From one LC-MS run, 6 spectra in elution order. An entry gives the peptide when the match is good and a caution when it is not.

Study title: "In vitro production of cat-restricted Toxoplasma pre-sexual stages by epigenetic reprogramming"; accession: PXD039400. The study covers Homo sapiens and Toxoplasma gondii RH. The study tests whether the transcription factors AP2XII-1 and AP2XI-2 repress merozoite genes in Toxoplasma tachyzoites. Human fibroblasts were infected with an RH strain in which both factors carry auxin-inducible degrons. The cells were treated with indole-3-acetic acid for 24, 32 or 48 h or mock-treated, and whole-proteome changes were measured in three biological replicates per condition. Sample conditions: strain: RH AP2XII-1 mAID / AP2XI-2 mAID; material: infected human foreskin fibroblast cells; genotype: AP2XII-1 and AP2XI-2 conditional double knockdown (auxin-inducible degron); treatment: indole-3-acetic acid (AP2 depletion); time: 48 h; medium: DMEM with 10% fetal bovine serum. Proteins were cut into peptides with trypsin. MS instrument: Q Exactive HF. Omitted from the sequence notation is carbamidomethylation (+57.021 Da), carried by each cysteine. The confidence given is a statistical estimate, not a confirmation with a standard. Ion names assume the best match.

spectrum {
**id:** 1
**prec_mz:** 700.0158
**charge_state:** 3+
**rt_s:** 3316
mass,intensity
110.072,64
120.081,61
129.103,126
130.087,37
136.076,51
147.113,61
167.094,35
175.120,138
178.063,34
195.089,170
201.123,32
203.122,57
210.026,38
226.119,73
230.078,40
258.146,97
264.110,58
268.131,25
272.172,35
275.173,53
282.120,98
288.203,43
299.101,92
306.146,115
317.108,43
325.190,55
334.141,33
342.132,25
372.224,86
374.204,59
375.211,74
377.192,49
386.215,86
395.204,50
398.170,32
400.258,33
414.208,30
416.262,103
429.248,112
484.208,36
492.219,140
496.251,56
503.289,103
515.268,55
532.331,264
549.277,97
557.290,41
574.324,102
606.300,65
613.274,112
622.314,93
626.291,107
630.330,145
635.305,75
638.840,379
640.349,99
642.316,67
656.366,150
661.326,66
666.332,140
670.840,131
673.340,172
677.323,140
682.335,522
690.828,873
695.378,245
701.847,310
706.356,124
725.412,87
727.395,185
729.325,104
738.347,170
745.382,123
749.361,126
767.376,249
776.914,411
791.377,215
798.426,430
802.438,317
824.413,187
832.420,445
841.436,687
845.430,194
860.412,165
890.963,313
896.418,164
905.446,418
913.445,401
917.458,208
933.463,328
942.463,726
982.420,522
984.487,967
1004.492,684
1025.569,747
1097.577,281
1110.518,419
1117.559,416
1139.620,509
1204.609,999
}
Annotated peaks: y1 +R = 175.120 | y2 +I = 288.203 | y4 +PF = 532.331 | y8 = 1025.569 | y9 +N = 1139.620 | y10++ +H = 638.840 | y11++ +L = 695.378 | y12++ +Y = 776.914 | y13++ +E = 841.436 | y14++ +V = 890.963 | b3 +N(deam)GG = 230.078 | b4 +S = 317.108 | y10-NH3++ = 630.330 | y13-H2O++ = 832.420 | b4-H2O = 299.101 | b5-H2O = 398.170 | b16-H2O++ = 896.418 | immonium H = 110.072 | immonium F = 120.081 | immonium Y = 136.076
Possible sequences: {"N(deam)GGSVEYLHNHNNKPFIR with an M+1 precursor": "90%"}
Molecular formula: C92H137N29O28; Matched intensity: 25%; Source protein: Serine-threonine phosophatase 2C (BN1205_023920, A0A0F7UXX2); Measured neutral mass: 2097.026 Da (M+1 peak)

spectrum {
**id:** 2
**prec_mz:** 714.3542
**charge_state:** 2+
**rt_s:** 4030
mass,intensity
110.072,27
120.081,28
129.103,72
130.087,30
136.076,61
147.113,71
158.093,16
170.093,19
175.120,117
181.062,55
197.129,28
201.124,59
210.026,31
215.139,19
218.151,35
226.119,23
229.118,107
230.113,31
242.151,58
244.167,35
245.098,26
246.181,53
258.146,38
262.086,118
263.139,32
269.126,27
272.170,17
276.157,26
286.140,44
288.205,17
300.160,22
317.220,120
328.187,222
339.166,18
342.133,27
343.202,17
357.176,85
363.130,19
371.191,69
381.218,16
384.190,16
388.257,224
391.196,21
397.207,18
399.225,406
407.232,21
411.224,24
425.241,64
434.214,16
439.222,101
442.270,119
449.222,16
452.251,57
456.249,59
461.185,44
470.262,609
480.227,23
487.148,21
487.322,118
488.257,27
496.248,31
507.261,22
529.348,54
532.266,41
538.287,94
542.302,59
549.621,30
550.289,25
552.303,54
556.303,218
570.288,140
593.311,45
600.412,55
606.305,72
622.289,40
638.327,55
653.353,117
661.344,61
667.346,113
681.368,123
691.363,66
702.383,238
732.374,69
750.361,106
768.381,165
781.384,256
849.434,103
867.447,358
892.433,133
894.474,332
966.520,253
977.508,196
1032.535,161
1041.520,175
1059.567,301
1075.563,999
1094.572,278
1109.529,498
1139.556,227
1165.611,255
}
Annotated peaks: y1 +K = 147.113 | y2 +E = 276.157 | y3 +Y = 439.222 | y4 +L = 552.303 | y5 +T = 653.353 | y6 +D = 768.381 | y7 +V = 867.447 | y8 +V = 966.520 | y9 +Q = 1094.572 | y10 +A = 1165.611 | b2 +NM(ox) = 262.086 | b4 +AQ = 461.185 | y1-H2O = 129.103 | y1-NH3 = 130.087 | y2-H2O = 258.146 | y6-H2O = 750.361 | y7-H2O = 849.434 | b3-CH4SO = 269.126 | immonium Y = 136.076
Possible sequences: {"NM(ox)AQVVDTLYEK with an M+1 precursor": "99%"}
Molecular formula: C61H99N15O22S; Matched intensity: 22%; Source protein: PCI domain-containing protein (BN1205_068740, B9PN16); Measured neutral mass: 1426.694 Da (M+1 peak)

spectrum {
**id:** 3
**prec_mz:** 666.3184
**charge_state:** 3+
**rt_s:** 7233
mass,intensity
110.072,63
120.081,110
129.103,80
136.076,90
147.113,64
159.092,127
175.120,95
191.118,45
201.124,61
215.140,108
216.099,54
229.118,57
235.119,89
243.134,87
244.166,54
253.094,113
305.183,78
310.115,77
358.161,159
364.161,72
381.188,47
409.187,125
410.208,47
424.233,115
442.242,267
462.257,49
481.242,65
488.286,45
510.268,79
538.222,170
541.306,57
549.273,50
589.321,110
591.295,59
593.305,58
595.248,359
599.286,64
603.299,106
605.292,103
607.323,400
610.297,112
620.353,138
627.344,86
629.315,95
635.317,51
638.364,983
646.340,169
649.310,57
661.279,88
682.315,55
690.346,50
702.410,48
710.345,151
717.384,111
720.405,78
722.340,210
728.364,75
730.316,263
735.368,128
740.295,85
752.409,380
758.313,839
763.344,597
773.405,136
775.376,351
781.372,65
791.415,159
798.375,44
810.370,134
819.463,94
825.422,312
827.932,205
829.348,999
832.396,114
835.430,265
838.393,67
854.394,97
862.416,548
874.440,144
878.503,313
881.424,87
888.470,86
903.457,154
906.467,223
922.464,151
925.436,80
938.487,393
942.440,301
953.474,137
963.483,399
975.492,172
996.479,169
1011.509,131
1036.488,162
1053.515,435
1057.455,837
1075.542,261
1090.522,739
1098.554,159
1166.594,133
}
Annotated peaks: y1 +K = 147.113 | y3 +TG = 305.183 | y4 +H = 442.242 | y5 +V = 541.306 | y6 +P = 638.364 | y7 +N = 752.409 | y8 +W = 938.487 | y9 +D = 1053.515 | y10 +L = 1166.594 | b2 +DH = 253.094 | b3 +G = 310.115 | b4 +V = 409.187 | b5 +E = 538.222 | b6 +G = 595.248 | b7 +Y = 758.313 | b8 +A = 829.348 | b9 +L = 942.440 | b10 +D = 1057.455 | y1-H2O = 129.103 | y4-H2O = 424.233 | y6-H2O = 620.353 | y9-NH3 = 1036.488 | b7-H2O = 740.295 | a4 = 381.188 | a7 = 730.316 | internal VE-CO = 201.124 | internal VE = 229.118 | immonium H = 110.072 | immonium Y = 136.076 | immonium W = 159.092
Possible sequences: {"DHGVEGYALDWNPVHTGK with an M+2 precursor": "99%"}
Molecular formula: C89H127N25O28; Matched intensity: 43%; Source protein: WD domain, G-beta repeat-containing protein (BN1205_095880, B6K8P5); Measured neutral mass: 1995.933 Da (M+2 peak)

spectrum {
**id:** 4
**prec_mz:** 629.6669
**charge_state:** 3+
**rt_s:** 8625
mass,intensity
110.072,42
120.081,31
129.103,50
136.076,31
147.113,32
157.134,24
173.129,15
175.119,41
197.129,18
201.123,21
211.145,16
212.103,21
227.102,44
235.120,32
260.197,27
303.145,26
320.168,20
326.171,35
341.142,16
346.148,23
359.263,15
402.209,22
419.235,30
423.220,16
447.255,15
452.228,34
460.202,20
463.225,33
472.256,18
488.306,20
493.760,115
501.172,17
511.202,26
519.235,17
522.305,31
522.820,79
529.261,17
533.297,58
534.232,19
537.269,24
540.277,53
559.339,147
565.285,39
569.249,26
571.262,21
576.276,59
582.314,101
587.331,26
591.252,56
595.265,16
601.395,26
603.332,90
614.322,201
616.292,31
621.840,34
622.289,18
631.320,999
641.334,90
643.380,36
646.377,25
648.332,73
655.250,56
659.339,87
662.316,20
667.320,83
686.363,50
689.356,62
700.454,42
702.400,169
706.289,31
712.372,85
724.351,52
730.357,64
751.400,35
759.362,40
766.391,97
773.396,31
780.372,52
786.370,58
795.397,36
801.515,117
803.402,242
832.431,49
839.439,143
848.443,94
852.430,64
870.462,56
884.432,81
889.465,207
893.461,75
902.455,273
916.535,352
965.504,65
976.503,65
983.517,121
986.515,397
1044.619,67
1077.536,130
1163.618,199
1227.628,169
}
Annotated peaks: y1 +R = 175.119 | y5 = 667.320 | y6 +V = 766.391 | y7++ +H = 452.228 | y10 +PNL = 1227.628 | y10++ = 614.322 | y12++ +PV = 712.372 | b2 +HP = 235.120 | b4 +EV = 463.225 | b6 +PV = 659.339 | b8 +PN = 870.462 | b9 +L = 983.517 | y10-CH4SO++ = 582.314 | b3-H2O = 346.148 | b6-H2O = 641.334 | b8-H2O = 852.430 | b9-H2O = 965.504 | immonium H = 110.072
Possible sequences: {"HPEVPVPNLHVMM(ox)TLR with an M+1 precursor": "55%", "HPEVPVPNLHVM(ox)MTLR with an M+1 precursor": "45%"}
The doubt is over which residue is modified.
Source protein: Ribosomal protein RPS10 (BN1205_055450, B9PX63); Measured neutral mass: 1885.979 Da (M+1 peak)

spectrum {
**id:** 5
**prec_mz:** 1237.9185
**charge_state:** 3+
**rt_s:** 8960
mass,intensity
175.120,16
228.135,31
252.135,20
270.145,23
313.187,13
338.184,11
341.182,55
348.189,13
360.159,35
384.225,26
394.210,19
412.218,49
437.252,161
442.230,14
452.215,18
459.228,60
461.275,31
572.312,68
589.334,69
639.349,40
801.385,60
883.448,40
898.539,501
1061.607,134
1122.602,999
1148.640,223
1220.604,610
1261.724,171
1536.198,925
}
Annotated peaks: y3 +NSK = 348.189 | y4 +L = 461.275 | y5 +Q = 589.334 | y8 +PLV = 898.539 | y9 +Y = 1061.607 | y10 +S = 1148.640 | y11 +I = 1261.724 | y27++ = 1536.198 | b2 +VQ = 228.135 | b7 = 639.349 | y5-NH3 = 572.312 | internal PTA-H2O = 252.135 | internal PTA = 270.145 | internal PTAA = 341.182 | internal PTAAA = 412.218
Possible sequences: {"VQPTAAAPSCACESEDSESKEVDISYPLVQLNSK with an M+2 precursor": "90%"}
Molecular formula: C155H249N41O60S2; Matched intensity: 53%; Measured neutral mass: 3710.734 Da (M+2 peak)

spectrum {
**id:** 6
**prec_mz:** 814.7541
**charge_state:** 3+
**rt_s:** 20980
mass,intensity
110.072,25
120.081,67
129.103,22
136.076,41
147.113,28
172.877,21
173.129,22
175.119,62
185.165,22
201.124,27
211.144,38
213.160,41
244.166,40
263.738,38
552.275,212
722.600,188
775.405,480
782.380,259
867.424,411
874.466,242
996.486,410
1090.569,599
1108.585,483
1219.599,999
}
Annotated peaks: y1 +R = 175.119 | y4 +TFE = 552.275 | y7 +SLD = 867.424 | y9 +LQ = 1108.585 | b7 = 775.405 | b8 +V = 874.466 | b10 +TD = 1090.569 | b11 +E = 1219.599 | internal VT-CO = 173.129 | internal VT = 201.124 | immonium F = 120.081 | immonium Y = 136.076
Possible sequences: {"VRGEVYAVTDEILQSLDTFER with an M+2 precursor": "90%"}
Molecular formula: C107H170N28O37; Matched intensity: 76%; Source protein: AIG2 family protein (BN1205_090300, B6KFI4); Measured neutral mass: 2441.240 Da (M+2 peak)